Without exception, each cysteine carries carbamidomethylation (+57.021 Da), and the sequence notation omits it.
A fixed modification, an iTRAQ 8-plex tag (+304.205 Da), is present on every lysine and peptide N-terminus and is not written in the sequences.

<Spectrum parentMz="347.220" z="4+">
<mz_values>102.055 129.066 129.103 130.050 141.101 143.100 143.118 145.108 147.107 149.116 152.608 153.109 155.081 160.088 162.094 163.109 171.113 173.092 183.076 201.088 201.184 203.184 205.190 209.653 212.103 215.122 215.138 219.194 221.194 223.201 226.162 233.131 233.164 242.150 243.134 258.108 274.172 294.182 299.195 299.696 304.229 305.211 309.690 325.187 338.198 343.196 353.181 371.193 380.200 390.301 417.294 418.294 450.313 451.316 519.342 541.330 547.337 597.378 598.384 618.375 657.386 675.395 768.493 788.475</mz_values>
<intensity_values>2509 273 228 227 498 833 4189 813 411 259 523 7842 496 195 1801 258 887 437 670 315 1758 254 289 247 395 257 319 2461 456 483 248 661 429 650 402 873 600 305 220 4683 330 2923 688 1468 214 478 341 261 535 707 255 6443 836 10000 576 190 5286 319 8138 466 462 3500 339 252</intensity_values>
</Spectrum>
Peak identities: 102.06: immonium E, 129.07: int(AG), 143.12: int(GI-CO), 171.11: int(GI), 173.09: int(EA-CO), 183.08: int(EA-H2O), 201.09: int(EA), 226.16: y1 2+, 242.15: int(AGI), 258.11: int(EAG), 299.70: y2 2+, 305.21: intact tag, 371.19: int(EAGI), 390.30: a1, 418.29: b1, 451.32: y1, 519.34: a2, 547.34: b2, 598.38: y2, 618.38: b3, 657.39: b4-H2O, 675.40: b4, 768.49: y4, 788.48: b5
Sequences that fit:
- LEAGIFK: 99%
Calculated mass: 1384.8540 Da; Intensity explained: 65%; Backbone bonds with an ion: 6 of 6; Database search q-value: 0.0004; Protein's organism: Phaeodactylum tricornutum; Neutral mass: 1384.851 Da; Residues whose order the peaks leave open: none

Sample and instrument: Sample from Phaeodactylum tricornutum. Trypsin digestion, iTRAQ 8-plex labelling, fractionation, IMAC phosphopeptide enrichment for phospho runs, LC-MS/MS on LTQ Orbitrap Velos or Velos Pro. Recorded for this sample: material: cells. Protease used: trypsin. Instrument for these spectra: LTQ Orbitrap Velos.